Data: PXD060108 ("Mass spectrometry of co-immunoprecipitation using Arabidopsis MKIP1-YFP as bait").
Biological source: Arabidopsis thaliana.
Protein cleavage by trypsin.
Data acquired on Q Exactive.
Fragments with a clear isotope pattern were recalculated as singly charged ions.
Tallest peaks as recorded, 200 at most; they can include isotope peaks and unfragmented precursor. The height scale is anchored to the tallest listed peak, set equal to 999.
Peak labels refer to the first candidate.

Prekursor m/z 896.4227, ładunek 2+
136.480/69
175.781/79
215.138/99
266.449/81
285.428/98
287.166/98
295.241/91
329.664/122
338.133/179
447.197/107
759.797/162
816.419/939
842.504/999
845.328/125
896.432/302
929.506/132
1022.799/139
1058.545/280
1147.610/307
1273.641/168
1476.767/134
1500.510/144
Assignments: 816.419 y8, 929.506 y9, 1058.545 y10, 1273.641 y12, 338.133 b3-H2O, 845.328 b7-H2O
Putative peptide: EPEYSQEIGADLEVGR 90%
Mods: none; Precursor mass error: -0.8 ppm; Intensity explained: 38%; Backbone bonds with an ion: 4 of 15; Measured neutral mass: 1790.831 Da; Residues whose order the peaks leave open: E1-Y4, S5-Q6, G9-R16